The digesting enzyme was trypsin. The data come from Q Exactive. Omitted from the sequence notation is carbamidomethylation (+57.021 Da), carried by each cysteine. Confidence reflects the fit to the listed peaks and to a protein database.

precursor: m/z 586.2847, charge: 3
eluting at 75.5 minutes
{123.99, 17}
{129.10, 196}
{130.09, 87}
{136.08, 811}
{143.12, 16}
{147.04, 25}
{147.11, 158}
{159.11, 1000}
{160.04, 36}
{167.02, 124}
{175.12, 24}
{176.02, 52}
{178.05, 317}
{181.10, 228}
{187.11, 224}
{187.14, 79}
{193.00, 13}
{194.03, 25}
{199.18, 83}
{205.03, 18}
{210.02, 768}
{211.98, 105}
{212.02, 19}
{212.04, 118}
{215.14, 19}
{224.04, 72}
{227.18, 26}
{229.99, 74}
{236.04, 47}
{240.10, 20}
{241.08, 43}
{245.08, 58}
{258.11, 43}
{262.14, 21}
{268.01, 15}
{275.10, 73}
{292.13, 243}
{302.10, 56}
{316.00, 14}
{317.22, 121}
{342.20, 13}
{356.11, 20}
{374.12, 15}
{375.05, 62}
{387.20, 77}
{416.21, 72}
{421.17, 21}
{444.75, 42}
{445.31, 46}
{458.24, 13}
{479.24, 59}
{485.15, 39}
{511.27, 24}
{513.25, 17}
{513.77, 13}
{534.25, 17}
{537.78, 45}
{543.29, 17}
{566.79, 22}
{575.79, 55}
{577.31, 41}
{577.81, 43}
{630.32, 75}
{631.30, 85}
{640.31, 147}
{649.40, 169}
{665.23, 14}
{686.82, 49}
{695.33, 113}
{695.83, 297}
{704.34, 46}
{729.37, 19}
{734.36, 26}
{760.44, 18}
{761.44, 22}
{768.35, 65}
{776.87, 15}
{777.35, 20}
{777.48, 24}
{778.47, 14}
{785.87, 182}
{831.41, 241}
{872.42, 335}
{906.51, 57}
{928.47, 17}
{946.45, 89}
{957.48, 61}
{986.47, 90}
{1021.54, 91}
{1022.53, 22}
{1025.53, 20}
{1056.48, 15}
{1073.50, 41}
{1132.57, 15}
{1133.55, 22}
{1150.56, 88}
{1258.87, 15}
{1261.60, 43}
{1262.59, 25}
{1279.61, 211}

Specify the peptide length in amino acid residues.
The peptide is 15 residues long.

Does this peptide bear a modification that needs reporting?
The answer is no.

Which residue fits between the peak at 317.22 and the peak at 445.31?
Gap of 128.09 observed, consistent with residue mass 128.09 for lysine (K).

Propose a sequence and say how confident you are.
SVYQEEDEQGFKGLK (99%)

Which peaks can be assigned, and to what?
{"159.11": "y3++", "136.08": "immonium Y", "695.83": "y12-NH3++", "292.13": "int. YQ", "187.11": "b2", "1279.61": "y11", "129.10": "y1-H2O", "785.87": "y13++", "649.40": "y6", "147.11": "y1", "640.31": "y11++", "317.22": "y3", "695.33": "y12-H2O++", "1021.54": "y9", "1150.56": "y10", "130.09": "y1-NH3", "631.30": "y11-H2O++", "245.08": "int. ED", "906.51": "y8", "575.79": "y10++", "445.31": "y4", "704.34": "y12++", "1261.60": "y11-H2O", "258.11": "int. QE", "444.75": "y8-H2O++", "1262.59": "y11-NH3", "511.27": "y9++", "1133.55": "y10-NH3", "566.79": "y10-H2O++", "421.17": "int. YQE", "240.10": "int. QE-H2O", "777.35": "y13-NH3++", "760.44": "y7-NH3", "1132.57": "y10-H2O", "776.87": "y13-H2O++"}

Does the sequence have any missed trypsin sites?
Cleavage did not occur after K12; the total is 1.